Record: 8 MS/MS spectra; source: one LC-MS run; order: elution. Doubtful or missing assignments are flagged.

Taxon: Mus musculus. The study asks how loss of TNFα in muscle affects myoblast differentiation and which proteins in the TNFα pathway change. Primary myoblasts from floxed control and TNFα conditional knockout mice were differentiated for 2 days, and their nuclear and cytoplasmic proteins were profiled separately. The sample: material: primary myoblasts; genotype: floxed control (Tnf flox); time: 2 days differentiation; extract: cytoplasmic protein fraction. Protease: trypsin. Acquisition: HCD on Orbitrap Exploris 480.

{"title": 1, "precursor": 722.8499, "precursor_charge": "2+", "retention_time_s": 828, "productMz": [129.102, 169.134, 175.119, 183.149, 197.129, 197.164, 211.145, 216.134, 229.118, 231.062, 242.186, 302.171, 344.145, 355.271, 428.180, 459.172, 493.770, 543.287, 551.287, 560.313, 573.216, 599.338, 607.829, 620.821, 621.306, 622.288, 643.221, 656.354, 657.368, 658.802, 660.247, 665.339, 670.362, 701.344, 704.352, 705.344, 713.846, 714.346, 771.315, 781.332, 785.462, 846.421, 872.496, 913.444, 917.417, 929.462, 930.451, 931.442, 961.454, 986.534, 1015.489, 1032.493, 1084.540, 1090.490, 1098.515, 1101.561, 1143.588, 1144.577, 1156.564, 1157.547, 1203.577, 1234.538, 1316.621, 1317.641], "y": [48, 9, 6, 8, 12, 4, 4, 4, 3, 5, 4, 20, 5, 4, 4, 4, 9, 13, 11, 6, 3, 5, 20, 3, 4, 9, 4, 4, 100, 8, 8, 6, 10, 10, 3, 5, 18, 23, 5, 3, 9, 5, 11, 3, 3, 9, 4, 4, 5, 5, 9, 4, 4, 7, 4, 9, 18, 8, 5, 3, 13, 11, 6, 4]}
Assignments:
| m/z | ion |
|---|---|
| 175.119 | y1 +R |
| 560.313 | y6 |
| 657.368 | y7 +P |
| 785.462 | y8 +K |
| 872.496 | y9 +S |
| 986.534 | y10 +N |
| 493.770 | y10(2+) |
| 1101.561 | y11 +D |
| 551.287 | y11(2+) |
| 607.829 | y12(2+) +I |
| 665.339 | y13(2+) +D |
| 231.062 | b2 +DD |
| 344.145 | b3 +I |
| 459.172 | b4 +D |
| 573.216 | b5 +N |
| 660.247 | b6 +S |
| 543.287 | y6-17 |
| 1084.540 | y11-17 |
| 643.221 | b6-17 |
| 771.315 | b7-17 |
| 713.846 | p-18(2+) |
| 714.346 | p-17(2+) |
| 216.134 | internal SK |
| 229.118 | internal DI |
Leading candidate: DDIDNSKPGAGLSR, 90%

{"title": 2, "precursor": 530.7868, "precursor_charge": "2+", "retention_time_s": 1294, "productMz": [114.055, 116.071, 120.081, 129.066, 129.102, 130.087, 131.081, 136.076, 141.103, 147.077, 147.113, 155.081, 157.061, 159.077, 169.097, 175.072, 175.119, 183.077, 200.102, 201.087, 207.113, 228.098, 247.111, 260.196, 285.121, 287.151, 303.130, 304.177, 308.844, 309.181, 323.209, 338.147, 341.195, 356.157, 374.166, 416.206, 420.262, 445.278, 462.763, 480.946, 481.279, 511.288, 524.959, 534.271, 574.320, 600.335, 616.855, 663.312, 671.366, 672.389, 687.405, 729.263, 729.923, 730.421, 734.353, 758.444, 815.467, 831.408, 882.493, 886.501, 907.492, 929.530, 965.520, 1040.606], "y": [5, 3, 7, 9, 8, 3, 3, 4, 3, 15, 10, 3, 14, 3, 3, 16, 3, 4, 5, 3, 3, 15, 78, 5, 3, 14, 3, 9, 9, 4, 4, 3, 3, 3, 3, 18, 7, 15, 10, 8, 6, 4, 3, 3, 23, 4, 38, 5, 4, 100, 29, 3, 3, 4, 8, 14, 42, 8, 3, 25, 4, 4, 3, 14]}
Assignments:
| m/z | ion |
|---|---|
| 147.113 | y1 +K |
| 260.196 | y2 +L |
| 445.278 | y4 +GQ |
| 574.320 | y5 +E |
| 687.405 | y6 +L |
| 758.444 | y7 +A |
| 815.467 | y8 +G |
| 886.501 | y9 +A |
| 175.072 | b2 +SS |
| 303.130 | b4 +AG |
| 374.166 | b5 +A |
| 129.102 | y1-18 |
| 130.087 | y1-17 |
| 157.061 | b2-18 |
| 228.098 | b3-18 |
| 285.121 | b4-18 |
| 356.157 | b5-18 |
| 147.077 | a2 |
| 200.102 | internal AGA |
Leading candidate: SSAGALEGQLK, 99%

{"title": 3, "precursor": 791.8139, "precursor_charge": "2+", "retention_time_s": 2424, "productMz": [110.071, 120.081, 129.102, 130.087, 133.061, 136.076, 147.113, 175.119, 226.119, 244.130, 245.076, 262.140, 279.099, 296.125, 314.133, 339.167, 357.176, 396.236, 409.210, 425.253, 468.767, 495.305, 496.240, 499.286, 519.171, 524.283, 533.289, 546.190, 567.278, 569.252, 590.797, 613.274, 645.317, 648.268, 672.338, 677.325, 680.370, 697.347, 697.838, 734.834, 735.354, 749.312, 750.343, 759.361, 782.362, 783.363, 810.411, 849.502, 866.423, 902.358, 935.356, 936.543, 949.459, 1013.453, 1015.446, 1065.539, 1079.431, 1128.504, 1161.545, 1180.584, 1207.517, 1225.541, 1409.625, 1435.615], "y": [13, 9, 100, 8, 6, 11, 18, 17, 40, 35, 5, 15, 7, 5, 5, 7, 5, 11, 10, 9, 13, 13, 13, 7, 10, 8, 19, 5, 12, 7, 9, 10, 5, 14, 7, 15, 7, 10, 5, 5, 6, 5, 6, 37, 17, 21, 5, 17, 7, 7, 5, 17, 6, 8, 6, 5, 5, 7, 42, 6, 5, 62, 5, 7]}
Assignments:
| m/z | ion |
|---|---|
| 133.061 | y1 +N |
| 648.268 | y6 |
| 749.312 | y7 +T |
| 1079.431 | y10 +QAM |
| 935.356 | b8 |
Leading candidate: QDMEQAMTPSEMAN, 35%; or something else, 65%

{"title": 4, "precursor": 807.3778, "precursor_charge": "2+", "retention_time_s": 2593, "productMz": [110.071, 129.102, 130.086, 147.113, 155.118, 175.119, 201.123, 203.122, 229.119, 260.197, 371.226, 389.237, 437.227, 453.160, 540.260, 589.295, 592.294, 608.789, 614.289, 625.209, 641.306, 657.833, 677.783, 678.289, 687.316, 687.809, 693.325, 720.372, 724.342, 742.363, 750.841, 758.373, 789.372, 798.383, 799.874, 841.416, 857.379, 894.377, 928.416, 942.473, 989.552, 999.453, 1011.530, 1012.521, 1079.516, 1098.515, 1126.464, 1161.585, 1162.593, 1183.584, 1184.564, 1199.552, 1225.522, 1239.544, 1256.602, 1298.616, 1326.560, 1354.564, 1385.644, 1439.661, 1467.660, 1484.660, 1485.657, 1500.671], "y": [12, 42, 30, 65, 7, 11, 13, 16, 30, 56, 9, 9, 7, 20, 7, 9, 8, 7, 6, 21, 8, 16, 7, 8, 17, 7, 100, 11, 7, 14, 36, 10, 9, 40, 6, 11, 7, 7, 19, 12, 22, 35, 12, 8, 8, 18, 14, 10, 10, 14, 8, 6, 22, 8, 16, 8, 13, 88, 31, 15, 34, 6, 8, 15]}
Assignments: -
Leading candidate: unknown

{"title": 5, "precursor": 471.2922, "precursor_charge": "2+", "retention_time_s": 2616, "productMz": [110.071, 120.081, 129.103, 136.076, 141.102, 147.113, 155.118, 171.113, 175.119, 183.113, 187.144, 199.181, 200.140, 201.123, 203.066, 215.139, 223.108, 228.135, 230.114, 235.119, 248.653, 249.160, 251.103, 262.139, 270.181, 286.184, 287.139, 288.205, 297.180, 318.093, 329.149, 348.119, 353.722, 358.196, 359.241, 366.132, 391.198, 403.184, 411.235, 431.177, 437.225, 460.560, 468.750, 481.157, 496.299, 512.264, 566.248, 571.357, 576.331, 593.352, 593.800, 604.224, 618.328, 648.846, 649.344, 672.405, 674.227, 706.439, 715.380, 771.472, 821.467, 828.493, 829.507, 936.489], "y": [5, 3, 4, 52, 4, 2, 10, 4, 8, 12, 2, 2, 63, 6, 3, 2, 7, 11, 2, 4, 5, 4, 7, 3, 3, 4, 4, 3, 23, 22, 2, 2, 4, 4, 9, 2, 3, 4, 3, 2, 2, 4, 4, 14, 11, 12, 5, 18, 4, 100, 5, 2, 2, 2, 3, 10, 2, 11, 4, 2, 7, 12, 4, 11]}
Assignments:
| m/z | ion |
|---|---|
| 175.119 | y1 +R |
| 288.205 | y2 +L |
| 571.357 | y5 +PSV |
| 286.184 | y5(2+) |
| 672.405 | y6 +T |
| 771.472 | y7 +V |
| 828.493 | y8 +G |
| 171.113 | b2 +LG |
| 270.181 | b3 +V |
Leading candidate: LGVTPSVLR, 85%; or something else, 15%

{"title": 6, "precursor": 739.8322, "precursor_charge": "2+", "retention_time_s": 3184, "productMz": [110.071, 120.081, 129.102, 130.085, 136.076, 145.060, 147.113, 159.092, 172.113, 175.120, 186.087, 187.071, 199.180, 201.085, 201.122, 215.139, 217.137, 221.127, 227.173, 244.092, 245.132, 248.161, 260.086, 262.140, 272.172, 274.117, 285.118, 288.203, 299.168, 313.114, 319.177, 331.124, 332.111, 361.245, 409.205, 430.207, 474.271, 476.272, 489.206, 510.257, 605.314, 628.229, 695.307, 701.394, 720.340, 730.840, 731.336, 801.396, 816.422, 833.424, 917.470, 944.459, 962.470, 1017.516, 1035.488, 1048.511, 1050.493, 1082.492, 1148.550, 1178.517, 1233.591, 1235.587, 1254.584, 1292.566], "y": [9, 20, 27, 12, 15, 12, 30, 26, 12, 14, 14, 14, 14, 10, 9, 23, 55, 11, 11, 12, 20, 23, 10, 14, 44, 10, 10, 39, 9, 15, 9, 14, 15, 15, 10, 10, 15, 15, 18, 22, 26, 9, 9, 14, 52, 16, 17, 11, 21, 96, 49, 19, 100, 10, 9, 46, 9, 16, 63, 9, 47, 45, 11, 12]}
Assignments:
| m/z | ion |
|---|---|
| 147.113 | y1 +K |
| 248.161 | y2 +T |
| 361.245 | y3 +L |
| 476.272 | y4 +D |
| 605.314 | y5 +E |
| 720.340 | y6 +D |
| 833.424 | y7 +L |
| 962.470 | y8 +E |
| 1148.550 | y9 +W |
| 1235.587 | y10 +S |
| 187.071 | b2 +AN(deam) |
| 244.092 | b3 +G |
| 331.124 | b4 +S |
| 129.102 | y1-18 |
| 130.085 | y1-17 |
| 944.459 | y8-18 |
| 695.307 | y12-18(2+) |
| 313.114 | b4-18 |
| 628.229 | b6-18 |
| 730.840 | p-18(2+) |
| 145.060 | internal GS |
| 215.139 | internal LT |
| 260.086 | internal N(deam)GS |
| 274.117 | internal SW |
| 159.092 | immonium W |
| 731.336 | p-18(2+) 13C |
Leading candidate: AN(deam)GSWELDEDLTK, 90%

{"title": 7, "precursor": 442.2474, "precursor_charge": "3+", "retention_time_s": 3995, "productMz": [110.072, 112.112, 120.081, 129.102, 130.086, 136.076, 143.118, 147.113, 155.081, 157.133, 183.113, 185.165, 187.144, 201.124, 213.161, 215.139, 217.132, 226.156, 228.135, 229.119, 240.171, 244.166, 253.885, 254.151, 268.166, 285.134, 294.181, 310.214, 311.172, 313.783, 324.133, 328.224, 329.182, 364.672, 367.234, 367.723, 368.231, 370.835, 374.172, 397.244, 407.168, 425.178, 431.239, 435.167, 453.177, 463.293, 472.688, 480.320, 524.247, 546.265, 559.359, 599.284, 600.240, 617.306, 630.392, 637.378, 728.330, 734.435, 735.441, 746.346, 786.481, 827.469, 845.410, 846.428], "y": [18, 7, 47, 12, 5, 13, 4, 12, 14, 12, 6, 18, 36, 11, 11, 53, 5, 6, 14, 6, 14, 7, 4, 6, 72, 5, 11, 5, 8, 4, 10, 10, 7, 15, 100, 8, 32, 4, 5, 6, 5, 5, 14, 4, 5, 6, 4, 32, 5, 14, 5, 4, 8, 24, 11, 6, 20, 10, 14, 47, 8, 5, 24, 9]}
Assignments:
| m/z | ion |
|---|---|
| 147.113 | y1 +K |
| 294.181 | y2 +F |
| 431.239 | y3 +H |
| 546.265 | y4 +D |
| 617.306 | y5 +A |
| 746.346 | y6 +E |
| 845.410 | y7 +V |
| 268.166 | b2 +(+26)-IQ |
| 367.234 | b3 +V |
| 480.320 | b4 +L |
| 129.102 | y1-18 |
| 130.086 | y1-17 |
| 728.330 | y6-18 |
| 364.672 | y6-18(2+) |
| 463.293 | b4-17 |
| 112.112 | a1 |
| 240.171 | a2 |
| 185.165 | internal VL-28 |
| 201.124 | internal VE-28 |
| 213.161 | internal VL |
| 228.135 | internal QV |
| 229.119 | internal VE |
| 285.134 | internal HF |
| 324.133 | internal ADH |
| 110.072 | immonium H |
| 120.081 | immonium F |
Leading candidate: (+26)-IQVLVEADHFK, 90%

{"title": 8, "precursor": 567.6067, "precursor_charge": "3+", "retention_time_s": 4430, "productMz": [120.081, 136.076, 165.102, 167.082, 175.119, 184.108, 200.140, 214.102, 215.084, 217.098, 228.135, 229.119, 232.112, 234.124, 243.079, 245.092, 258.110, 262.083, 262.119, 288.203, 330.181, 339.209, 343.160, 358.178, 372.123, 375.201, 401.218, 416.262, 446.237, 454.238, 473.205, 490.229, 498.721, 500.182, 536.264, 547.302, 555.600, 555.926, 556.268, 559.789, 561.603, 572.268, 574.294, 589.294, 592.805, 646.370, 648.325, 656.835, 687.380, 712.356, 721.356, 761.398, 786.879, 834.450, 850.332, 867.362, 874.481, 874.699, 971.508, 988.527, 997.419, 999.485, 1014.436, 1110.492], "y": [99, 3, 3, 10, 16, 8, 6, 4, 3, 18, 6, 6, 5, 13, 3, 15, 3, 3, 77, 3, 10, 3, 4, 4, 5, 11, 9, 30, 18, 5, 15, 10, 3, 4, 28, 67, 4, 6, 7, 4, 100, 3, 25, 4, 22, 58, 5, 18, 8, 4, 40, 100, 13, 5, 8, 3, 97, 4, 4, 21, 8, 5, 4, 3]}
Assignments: -
Leading candidate: unassigned